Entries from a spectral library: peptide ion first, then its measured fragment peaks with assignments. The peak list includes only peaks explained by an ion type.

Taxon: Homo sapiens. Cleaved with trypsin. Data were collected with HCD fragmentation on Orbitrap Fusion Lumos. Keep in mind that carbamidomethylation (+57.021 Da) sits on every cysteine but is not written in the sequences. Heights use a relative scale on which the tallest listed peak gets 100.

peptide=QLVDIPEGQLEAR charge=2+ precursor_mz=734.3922
x = 175.119; intensity = 16; assignment = y1
x = 214.156; intensity = 23; assignment = a2
x = 224.140; intensity = 12; assignment = b2-H2O
x = 242.151; intensity = 19; assignment = b2
x = 246.156; intensity = 10; assignment = y2
x = 324.192; intensity = 10; assignment = b3-NH3
x = 438.240; intensity = 23; assignment = b4-H2O
x = 439.223; intensity = 12; assignment = b4-NH3
x = 456.246; intensity = 12; assignment = b4
x = 673.374; intensity = 11; assignment = y6
x = 725.887; intensity = 8; assignment = precursor-NH3^2
x = 899.463; intensity = 100; assignment = y8
x = 1012.548; intensity = 13; assignment = y9
x = 1127.579; intensity = 15; assignment = y10
x = 1226.640; intensity = 15; assignment = y11
Certainty: 0.99

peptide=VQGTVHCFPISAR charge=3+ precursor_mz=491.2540
x = 110.072; intensity = 90; assignment = immonium H
x = 120.081; intensity = 27; assignment = immonium F
x = 158.093; intensity = 13; assignment = y1-NH3
x = 175.120; intensity = 51; assignment = y1
x = 211.108; intensity = 19; assignment = b2-NH3
x = 246.157; intensity = 37; assignment = y2
x = 333.191; intensity = 24; assignment = y3
x = 446.274; intensity = 14; assignment = y4
x = 494.244; intensity = 44; assignment = y8^2
x = 543.329; intensity = 93; assignment = y5
x = 622.816; intensity = 28; assignment = y11^2
x = 677.838; intensity = 15; assignment = y12-H2O^2
x = 678.334; intensity = 59; assignment = y12-NH3^2
x = 690.400; intensity = 54; assignment = y6
x = 850.428; intensity = 100; assignment = y7
x = 987.490; intensity = 48; assignment = y8
Certainty: 0.99